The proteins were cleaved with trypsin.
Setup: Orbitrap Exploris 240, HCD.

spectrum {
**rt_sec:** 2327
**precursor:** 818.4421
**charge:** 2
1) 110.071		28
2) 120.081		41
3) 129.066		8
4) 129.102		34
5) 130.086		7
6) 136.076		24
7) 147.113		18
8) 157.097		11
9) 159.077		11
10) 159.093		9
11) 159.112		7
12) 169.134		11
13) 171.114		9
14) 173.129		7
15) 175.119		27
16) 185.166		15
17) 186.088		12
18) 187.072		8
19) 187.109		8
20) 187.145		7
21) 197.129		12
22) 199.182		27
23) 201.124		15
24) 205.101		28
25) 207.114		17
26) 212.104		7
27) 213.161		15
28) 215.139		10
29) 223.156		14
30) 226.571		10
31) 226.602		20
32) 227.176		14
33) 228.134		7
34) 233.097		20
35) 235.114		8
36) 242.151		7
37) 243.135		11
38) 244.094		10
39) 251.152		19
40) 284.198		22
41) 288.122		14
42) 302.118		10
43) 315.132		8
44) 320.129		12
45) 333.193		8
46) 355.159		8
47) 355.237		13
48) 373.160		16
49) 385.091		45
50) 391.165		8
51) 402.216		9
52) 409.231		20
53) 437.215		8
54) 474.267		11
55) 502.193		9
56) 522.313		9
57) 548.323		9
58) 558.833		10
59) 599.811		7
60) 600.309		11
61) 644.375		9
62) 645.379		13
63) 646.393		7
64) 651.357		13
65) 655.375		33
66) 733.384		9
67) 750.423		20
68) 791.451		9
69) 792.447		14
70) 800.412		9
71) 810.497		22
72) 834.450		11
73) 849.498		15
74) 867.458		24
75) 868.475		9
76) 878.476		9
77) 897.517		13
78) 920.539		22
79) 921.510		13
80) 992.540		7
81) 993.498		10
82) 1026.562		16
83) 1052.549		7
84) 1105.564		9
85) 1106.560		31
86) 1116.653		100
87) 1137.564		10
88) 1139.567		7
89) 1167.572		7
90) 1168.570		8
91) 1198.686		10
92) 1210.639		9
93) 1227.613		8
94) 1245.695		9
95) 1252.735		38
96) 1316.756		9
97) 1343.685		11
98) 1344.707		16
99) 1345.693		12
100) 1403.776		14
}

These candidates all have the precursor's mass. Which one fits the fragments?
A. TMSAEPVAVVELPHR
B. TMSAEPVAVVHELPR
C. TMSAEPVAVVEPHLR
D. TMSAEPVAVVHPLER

Best fit: A
Match counts for b and y ions: 16 for A, 13 for B, 14 for C and 13 for D.

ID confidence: good
Fragment ions: H immonium at 110.07 | y1 at 175.12 | a2 at 205.10 | b2 at 233.10 | int. SAE at 288.12 | b3-H2O at 302.12 | b3 at 320.13 | b4-H2O at 373.16 | b4 at 391.17 | y3 at 409.23 | b5-H2O at 502.19 | y4 at 522.31 | y10^2 at 558.83 | y5 at 651.36 | y6 at 750.42 | y7 at 849.50 | y8 at 920.54 | y10 at 1116.65 | b12 at 1227.61 | y11 at 1245.70 | y12 at 1316.76 | y13 at 1403.78